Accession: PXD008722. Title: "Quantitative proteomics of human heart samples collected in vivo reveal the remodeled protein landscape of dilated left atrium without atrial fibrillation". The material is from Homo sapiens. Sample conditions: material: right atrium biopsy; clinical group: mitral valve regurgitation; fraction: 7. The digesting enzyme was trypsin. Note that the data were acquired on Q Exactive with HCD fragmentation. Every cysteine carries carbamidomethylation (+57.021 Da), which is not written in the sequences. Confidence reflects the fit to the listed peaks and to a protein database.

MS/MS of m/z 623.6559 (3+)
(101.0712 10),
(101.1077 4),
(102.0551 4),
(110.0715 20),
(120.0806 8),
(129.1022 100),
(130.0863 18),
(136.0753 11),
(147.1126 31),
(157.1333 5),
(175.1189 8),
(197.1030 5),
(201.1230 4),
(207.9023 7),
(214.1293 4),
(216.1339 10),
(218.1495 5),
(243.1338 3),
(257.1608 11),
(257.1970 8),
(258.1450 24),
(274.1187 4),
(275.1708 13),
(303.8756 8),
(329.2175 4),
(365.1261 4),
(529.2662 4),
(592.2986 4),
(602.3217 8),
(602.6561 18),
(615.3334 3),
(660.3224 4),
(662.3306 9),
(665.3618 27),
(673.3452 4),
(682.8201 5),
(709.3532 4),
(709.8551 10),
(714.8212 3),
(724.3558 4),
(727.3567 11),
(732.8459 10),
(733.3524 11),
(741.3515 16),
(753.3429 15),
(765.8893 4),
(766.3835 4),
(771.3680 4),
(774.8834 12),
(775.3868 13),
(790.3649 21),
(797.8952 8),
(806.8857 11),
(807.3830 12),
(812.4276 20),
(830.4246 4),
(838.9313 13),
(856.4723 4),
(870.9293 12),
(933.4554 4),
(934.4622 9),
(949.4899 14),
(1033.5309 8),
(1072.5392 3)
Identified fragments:
147.1126	y1+
275.1708	y2+
665.3618	y6+
812.4276	y7+
949.4899	y8+
714.8212	y12++
771.3680	y13++
806.8857	y14++
870.9293	y15++
257.1970	b2+
129.1022	b2++
529.2662	b9++
741.3515	b13++
797.8952	b14++
130.0863	y1-NH3+
257.1608	y2-H2O+
258.1450	y2-NH3+
682.8201	y12-CH4SO++
774.8834	y14-CH4SO++
838.9313	y15-CH4SO++
856.4723	b8-CH4SO+
732.8459	b13-NH3++
101.1077	a1+
602.3217	precursor-CH4SO+++
201.1230	internal LS
101.0712	imm(Q)
110.0715	imm(H)
120.0806	imm(F)
136.0753	imm(Y)
733.3524	b13-NH3++ isotope
775.3868	y14-CH4SO++ isotope
807.3830	y14++ isotope
Sequences that fit:
  KKALSNM[Oxidation]MHFGGYIQK, possible, 50%
  KKALSNMM[Oxidation]HFGGYIQK, possible, 45%
Positional isomers that this scan does not fully resolve.
Protein: Troponin T, cardiac muscle (TNNT2, P45379) | Protein's organism: Homo sapiens | Measured neutral mass: 1867.946 Da